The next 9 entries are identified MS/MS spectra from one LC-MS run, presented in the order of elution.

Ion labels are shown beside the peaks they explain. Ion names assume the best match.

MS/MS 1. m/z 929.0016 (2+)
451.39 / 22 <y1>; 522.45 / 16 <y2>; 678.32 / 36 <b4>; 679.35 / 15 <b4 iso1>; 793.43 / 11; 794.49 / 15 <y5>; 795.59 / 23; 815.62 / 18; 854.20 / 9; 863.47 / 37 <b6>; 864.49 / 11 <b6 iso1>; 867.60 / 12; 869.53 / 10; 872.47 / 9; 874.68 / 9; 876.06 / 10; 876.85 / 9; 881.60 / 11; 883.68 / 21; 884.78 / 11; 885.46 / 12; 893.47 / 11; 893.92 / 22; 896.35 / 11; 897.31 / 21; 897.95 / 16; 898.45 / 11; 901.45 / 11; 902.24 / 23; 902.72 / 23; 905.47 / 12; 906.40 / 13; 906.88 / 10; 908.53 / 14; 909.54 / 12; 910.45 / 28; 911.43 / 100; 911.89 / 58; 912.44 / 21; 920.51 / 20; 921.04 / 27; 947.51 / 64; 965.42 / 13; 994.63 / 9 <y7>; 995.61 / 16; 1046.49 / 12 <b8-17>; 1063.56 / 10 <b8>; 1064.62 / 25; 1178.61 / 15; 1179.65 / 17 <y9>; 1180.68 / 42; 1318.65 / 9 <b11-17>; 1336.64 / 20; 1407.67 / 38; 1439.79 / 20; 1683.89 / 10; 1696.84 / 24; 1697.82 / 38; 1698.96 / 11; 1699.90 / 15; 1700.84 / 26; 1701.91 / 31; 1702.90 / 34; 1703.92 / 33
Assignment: [TMTpro]-NGSDNASINSAAK[TMTpro]
Confidence: 90%
Next best: none

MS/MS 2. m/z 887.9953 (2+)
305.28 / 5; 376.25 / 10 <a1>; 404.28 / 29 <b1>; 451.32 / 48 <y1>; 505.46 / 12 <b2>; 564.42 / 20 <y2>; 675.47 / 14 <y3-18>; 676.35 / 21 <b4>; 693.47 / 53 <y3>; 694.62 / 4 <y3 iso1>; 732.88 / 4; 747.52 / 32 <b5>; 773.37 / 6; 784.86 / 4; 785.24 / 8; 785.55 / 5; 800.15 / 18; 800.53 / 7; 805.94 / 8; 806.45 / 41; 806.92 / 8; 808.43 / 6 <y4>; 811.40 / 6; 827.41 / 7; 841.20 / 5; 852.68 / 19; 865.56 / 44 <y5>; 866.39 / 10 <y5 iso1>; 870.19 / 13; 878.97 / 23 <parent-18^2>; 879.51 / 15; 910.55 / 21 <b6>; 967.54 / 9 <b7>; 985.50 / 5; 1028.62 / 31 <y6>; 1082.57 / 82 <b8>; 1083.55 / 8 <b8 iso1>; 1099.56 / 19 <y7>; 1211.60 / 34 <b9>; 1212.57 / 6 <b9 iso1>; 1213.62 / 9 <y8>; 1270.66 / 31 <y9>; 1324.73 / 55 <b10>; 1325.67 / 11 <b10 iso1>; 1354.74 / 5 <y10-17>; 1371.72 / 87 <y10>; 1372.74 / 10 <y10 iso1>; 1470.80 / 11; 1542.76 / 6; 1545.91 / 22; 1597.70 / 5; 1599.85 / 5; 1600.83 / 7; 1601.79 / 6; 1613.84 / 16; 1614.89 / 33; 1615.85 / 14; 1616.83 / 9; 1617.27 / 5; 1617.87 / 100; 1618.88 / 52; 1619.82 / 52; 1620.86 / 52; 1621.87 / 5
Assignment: [TMTpro]-VTGNAYGDEIK[TMTpro]
Confidence: 99%
Next best: none

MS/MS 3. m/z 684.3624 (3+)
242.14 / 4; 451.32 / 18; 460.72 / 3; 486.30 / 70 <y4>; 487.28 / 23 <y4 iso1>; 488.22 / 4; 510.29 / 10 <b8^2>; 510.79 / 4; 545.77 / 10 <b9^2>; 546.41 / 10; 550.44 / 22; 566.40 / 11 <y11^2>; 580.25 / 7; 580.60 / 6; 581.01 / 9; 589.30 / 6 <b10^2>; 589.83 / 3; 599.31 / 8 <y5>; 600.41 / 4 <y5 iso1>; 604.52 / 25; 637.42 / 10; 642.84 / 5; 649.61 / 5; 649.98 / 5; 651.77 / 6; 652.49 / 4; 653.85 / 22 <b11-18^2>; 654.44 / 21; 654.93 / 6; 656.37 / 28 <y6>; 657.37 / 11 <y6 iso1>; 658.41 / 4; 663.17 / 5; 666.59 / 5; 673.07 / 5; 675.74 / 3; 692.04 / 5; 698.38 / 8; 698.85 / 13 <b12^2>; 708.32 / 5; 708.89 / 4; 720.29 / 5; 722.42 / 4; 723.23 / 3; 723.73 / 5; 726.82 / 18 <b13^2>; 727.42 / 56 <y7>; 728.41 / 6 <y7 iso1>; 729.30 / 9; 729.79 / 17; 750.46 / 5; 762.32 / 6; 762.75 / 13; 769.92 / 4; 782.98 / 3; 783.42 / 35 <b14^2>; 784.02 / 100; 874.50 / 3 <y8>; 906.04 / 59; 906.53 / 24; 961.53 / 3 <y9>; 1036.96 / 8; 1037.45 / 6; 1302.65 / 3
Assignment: [TMTpro]-AGASAEEVASFAGIPVDR
Confidence: 90%
Next best: none

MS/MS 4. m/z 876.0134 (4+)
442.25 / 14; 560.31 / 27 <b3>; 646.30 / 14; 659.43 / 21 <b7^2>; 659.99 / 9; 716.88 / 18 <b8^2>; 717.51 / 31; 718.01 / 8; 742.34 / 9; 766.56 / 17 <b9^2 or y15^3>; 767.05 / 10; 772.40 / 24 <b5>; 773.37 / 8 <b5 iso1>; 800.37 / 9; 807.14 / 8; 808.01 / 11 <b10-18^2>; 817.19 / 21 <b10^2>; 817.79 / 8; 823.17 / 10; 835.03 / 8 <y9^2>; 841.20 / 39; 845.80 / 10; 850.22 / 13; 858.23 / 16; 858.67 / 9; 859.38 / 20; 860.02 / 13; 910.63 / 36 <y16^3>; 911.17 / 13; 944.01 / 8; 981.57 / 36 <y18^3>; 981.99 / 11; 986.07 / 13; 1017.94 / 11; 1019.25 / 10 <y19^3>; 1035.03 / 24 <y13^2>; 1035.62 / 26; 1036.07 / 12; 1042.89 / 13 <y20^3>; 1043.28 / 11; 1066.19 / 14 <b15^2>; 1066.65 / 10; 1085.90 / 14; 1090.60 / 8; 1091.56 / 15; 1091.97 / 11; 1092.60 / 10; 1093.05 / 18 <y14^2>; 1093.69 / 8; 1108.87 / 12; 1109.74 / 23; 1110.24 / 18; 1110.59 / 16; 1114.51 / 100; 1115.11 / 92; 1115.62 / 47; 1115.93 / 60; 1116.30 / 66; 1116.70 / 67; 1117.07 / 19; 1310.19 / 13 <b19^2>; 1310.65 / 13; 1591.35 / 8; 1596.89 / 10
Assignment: [TMTpro]-AALPDK[TMTpro]IDVTISANLEENDK[TMTpro]K[TMTpro]
Confidence: 99%
Next best: none

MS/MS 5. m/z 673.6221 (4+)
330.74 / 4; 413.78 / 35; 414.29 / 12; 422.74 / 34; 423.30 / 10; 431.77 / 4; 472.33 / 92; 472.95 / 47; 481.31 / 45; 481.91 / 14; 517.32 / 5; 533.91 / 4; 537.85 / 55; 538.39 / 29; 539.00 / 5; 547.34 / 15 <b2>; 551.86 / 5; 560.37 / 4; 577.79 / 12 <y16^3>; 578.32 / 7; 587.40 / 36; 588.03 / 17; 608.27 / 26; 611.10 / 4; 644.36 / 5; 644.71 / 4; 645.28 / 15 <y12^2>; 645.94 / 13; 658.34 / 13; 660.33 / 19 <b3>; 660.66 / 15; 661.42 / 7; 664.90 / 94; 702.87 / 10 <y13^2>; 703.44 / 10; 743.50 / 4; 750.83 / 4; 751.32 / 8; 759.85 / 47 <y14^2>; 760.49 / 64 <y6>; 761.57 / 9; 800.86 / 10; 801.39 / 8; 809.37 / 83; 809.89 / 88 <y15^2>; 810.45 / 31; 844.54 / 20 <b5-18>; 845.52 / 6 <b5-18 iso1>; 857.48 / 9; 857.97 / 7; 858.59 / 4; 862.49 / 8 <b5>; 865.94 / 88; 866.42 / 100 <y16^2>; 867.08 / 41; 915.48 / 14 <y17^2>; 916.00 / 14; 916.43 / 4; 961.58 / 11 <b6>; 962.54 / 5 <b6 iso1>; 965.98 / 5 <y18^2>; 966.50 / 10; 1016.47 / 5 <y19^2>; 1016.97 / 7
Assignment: [TMTpro]-EIITTVLVNDTVNTGGSTFLHR
Confidence: 90%
Next best: none

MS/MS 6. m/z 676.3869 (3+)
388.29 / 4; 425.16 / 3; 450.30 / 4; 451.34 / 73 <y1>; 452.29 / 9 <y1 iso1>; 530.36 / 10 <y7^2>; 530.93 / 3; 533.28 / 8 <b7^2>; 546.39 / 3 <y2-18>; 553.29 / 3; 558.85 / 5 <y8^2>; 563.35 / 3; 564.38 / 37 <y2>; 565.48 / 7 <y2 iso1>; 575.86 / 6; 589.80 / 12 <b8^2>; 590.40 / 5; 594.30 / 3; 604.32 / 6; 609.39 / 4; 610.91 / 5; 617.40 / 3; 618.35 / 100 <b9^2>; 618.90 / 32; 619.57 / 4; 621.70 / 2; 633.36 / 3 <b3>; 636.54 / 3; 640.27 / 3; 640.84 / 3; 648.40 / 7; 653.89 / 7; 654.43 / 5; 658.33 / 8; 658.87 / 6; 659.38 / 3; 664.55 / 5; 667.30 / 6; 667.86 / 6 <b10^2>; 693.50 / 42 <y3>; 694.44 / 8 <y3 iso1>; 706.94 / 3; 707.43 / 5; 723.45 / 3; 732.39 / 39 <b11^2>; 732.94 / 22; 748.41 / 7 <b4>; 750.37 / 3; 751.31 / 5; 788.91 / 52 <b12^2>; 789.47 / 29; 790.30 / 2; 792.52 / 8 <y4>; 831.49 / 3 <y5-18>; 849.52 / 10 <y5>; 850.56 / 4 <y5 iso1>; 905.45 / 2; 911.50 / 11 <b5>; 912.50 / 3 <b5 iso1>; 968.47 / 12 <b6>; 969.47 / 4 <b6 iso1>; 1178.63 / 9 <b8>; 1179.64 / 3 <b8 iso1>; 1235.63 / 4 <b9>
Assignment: [TMTpro]-AAWDYGPLGVELK[TMTpro]
Confidence: 99%
Next best: none

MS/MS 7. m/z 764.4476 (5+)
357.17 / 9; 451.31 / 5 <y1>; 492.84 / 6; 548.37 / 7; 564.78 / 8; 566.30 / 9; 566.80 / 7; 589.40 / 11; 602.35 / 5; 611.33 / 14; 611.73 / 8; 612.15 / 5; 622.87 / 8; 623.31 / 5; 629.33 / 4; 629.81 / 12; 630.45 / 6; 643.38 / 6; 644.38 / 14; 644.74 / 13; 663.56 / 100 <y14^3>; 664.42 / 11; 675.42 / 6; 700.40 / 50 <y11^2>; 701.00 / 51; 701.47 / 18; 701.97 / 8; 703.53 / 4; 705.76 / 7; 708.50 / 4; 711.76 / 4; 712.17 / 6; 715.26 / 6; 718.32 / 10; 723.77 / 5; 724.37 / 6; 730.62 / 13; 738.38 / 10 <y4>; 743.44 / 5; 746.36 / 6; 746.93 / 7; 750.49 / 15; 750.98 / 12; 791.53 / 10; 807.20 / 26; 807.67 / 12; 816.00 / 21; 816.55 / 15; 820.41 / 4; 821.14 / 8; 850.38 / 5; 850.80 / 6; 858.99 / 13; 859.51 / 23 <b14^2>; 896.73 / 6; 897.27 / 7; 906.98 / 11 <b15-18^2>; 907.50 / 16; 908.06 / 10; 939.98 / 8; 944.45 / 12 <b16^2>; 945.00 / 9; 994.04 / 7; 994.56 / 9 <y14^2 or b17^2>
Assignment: [TMTpro]-VVVLDTAELDSAISLGVK[TMTpro]PVGATHVEASK[TMTpro]
Confidence: 99%
Next best: none

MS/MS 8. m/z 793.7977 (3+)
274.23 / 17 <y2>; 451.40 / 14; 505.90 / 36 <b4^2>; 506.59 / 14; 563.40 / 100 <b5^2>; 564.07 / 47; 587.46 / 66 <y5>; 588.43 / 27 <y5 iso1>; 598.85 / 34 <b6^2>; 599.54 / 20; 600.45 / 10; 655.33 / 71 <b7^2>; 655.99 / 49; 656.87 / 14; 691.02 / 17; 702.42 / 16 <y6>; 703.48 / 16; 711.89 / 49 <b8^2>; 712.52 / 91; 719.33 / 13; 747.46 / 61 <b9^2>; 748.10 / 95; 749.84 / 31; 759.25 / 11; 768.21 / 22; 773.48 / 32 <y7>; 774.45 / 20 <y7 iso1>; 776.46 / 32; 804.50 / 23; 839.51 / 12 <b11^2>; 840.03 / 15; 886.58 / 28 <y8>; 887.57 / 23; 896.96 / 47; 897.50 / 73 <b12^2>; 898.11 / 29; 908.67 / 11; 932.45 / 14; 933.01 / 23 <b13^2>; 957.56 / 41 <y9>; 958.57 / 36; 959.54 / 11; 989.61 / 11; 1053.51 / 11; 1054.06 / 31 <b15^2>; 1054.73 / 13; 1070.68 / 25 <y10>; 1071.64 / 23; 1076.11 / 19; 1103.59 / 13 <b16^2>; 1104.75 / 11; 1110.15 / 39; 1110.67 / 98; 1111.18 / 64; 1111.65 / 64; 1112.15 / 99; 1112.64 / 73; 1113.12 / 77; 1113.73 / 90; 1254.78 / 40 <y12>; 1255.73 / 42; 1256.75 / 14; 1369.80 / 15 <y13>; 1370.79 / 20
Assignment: [TMTpro]-SAK[TMTpro]DDALLAIADALEVR
Confidence: 99%
Next best: none

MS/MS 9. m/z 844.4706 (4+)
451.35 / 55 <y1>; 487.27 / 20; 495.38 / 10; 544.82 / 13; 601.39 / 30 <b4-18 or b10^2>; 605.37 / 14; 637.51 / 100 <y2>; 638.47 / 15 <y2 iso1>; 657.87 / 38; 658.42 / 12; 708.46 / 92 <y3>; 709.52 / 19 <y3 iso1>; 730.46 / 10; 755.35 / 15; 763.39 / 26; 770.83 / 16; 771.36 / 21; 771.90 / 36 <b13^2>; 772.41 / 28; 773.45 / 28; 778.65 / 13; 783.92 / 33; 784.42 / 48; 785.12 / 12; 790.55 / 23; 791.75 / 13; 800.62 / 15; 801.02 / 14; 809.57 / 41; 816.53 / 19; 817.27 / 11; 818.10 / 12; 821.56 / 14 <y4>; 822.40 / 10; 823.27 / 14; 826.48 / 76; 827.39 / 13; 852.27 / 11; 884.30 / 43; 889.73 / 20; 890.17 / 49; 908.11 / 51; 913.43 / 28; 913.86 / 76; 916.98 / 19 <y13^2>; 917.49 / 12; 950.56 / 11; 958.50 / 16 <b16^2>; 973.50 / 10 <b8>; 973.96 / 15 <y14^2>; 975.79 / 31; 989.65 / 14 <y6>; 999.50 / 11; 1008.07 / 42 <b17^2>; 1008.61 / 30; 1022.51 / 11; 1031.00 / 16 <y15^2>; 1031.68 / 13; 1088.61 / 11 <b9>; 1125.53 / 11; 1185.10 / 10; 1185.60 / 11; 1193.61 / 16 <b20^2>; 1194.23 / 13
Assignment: [TMTpro]-AAGDALGIDLLNNPYLVEQNPAIAWK[TMTpro]
Confidence: 90%
Next best: none

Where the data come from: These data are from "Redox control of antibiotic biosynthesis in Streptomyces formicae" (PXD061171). Organism: Streptomyces formicae. Conditions of this sample: material: whole-cell biomass; medium: SFM agar; time: 5 days growth. Enzyme used for proteolysis: trypsin. Spectra were recorded on Orbitrap Eclipse using CID fragmentation. The fragment scans are low resolution (about ±0.5 m/z).